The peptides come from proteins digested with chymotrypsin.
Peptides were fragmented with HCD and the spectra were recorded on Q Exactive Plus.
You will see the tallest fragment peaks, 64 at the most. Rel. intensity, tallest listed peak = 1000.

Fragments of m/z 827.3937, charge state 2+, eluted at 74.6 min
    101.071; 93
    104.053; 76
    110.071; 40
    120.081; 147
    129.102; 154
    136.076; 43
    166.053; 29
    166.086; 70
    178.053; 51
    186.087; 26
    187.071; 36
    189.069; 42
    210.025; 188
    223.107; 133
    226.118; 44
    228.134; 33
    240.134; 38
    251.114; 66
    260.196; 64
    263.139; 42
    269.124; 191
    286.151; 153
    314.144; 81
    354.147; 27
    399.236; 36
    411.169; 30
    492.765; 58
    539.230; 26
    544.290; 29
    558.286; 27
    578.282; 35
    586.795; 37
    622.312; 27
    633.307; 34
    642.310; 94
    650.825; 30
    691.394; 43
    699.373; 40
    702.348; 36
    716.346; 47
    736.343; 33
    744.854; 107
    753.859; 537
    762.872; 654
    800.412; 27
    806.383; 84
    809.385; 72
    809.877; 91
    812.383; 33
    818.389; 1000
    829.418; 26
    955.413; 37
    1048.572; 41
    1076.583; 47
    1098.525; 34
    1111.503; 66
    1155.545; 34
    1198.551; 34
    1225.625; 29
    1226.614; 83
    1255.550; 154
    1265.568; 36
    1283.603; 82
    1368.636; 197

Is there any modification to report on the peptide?
None to report.

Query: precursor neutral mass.
Neutral mass: 1652.773 Da; formula: (m/z − 1.00728) × 2.

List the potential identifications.
ERIGSGVERMGAGMGF (prob. 99%)

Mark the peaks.
104.053 (immonium M), 120.081 (immonium F), 166.086 (y1+), 186.087 (internal GAG), 189.069 (internal MG), 223.107 (y2+), 269.124 (b2-NH3+), 286.151 (b2+), 354.147 (y3+), 399.236 (b3+), 411.169 (y4+), 492.765 (b9++), 539.230 (y6+), 558.286 (b10++), 578.282 (b11-NH3++), 586.795 (b11++), 622.312 (b12++), 642.310 (b13-NH3++), 650.825 (b13++), 699.373 (b7+), 716.346 (b14++), 736.343 (b15-NH3++), 744.854 (b15++), 753.859 (y15-H2O++), 762.872 (y15++), 818.389 (prec-H2O++), 955.413 (y9+), 1098.525 (b10-NH3+), 1111.503 (y11+), 1155.545 (b11-NH3+), 1255.550 (y13+), 1283.603 (b13-NH3+), 1368.636 (y14+)

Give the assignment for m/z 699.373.
The peak at m/z 699.373 belongs to b7+, i.e. the first 7 residues (ERIGSGV), charge 1+.

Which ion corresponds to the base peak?
The peak at m/z 818.389 is the ion prec-H2O++, which here means the whole peptide after loss of water.

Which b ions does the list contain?
b2, b3, b7, b9, b10, b11, b12, b13, b14 and b15.

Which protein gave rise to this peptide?
Heterogeneous nuclear ribonucleoprotein M (HNRNPM, P52272), residues 477 to 492.